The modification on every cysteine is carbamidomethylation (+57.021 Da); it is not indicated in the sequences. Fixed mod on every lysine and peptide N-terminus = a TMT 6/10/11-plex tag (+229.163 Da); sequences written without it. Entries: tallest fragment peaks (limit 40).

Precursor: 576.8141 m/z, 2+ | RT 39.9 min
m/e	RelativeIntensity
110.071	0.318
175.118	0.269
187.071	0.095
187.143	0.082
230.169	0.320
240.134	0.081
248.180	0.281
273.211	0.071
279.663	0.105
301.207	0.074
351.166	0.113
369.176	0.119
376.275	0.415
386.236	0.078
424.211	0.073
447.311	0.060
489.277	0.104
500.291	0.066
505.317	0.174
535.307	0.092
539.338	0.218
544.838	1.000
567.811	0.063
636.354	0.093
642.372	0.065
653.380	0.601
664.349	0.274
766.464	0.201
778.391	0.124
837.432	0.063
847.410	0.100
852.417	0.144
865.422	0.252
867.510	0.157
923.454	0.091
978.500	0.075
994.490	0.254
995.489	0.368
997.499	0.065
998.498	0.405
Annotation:
y1 175.118
y4 489.277
y7 852.417
b1 301.207
b3 535.307
b4 664.349
b5 778.391
b6 865.422
b7 978.500
b6-H2O 847.410
a1 273.211
a4 636.354
a6 837.432
parent-H2O++ 567.811
whole tag 230.169
Assignment: ASFENSLR (99%)
Molecular formula: C47[13C]4H82N13[15N]O16
Calculated monoisotopic mass: 1151.6138 Da
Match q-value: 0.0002
Precursor neutral mass: 1151.614 Da

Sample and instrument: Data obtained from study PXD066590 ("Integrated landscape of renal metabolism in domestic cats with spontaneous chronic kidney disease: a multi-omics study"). Origin (species): Felis catus. Sample conditions: material: kidney cortex. The digest was prepared with trypsin. The experiment used Orbitrap Fusion Lumos as its mass spectrometer.